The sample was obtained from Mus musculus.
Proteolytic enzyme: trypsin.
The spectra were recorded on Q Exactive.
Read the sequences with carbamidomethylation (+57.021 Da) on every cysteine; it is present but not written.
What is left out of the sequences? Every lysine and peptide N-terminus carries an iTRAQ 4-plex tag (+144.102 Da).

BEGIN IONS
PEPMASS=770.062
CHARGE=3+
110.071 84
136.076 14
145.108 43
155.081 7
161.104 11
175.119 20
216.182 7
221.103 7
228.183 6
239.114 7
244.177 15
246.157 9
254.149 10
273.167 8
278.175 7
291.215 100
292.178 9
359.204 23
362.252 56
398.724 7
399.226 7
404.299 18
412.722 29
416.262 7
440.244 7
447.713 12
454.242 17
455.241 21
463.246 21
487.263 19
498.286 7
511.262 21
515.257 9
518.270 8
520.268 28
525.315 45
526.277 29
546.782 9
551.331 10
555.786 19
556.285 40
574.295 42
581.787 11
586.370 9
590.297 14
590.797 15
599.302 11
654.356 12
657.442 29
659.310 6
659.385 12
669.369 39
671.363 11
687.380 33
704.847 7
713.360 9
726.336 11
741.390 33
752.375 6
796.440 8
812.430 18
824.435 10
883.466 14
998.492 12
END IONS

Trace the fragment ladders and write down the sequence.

The precursor ion at m/z 770.062 carries charge 3+, so its neutral mass is 2307.164 Da.

y ions in order from the C-terminus, measured from water plus a proton (19.018):
y1 291.215: +272.197 = K(+144.10)
y2 362.252: +71.037 = A
y3 525.315: +163.063 = Y
y4 654.356: +129.041 = E
y5 741.390: +87.034 = S
y6 812.430: +71.040 = A
y7 883.466: +71.036 = A
y8 998.492: +115.026 = D
Subtracting the last y ion from MH+: 1309.68 = a gap, left open

b ions read from the N-terminal end; the starting point is a proton (1.007):
b1 244.177: +243.170 = V with the terminal +144.10
b2 359.204: +115.027 = D
b3 487.263: +128.059 = Q
b4 574.295: +87.032 = S
b5 687.380: +113.085 = L/I
b6 824.435: +137.055 = H

The complement of y 998.492 lies 486.25 from b 824.435: a gap, left open

From these steps alone: VDQSLH<486.25>DAASEYAK. L is written for L/I.

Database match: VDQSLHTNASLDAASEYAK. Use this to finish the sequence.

TNASL weighs 486.244, for the gap of 486.25.
Calculated mass 2307.159 Da; observed 2307.164 Da.

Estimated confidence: 0.99
Fragment ions: 110.071 H immonium | 136.076 Y immonium | 145.108 cleaved tag | 216.182 a1 | 221.103 int. HT-H2O | 239.114 int. HT | 244.177 b1 | 291.215 y1 | 359.204 b2 | 362.252 y2 | 412.722 b6++ | 454.242 b7-H2O++ | 463.246 b7++ | 487.263 b3 | 511.262 b8-H2O++ | 520.268 b8++ | 525.315 y3 | 546.782 b9-H2O++ | 555.786 b9++ | 556.285 y9++ | 574.295 b4 | 590.297 b10-H2O++ | 590.797 b10-H2O++ isotope | 599.302 b10++ | 654.356 y4 | 659.385 a5 | 669.369 b5-H2O | 687.380 b5 | 704.847 b12-NH3++ | 713.360 b12++ | 741.390 y5 | 796.440 a6 | 812.430 y6 | 824.435 b6 | 883.466 y7 | 998.492 y8